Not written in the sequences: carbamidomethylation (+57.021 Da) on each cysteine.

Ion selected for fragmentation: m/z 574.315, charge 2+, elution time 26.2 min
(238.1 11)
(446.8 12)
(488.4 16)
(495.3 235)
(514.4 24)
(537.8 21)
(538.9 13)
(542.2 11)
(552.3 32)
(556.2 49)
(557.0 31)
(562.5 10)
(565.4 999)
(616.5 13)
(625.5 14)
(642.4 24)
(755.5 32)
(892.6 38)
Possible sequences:
  GTPHIQPNGVK, near certain
Formula: C50H82N16O15 | Theoretical neutral mass: 1146.6146 Da | Precursor neutral mass: 1146.615 Da
Matched peaks:
precursor-H2O++: 565.4
y9++: 495.3
y8: 892.6
y7: 755.5
y6: 642.4
y5: 514.4
b5-H2O: 488.4
b3-H2O: 238.1

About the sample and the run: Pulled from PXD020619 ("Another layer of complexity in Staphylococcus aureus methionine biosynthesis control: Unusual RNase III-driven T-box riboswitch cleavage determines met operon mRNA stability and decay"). Sample source (organism): Staphylococcus aureus subsp. aureus str. Newman. The proteins were cleaved with trypsin. Spectra were acquired by CID fragmentation. The fragment scans are low resolution (about ±0.5 m/z).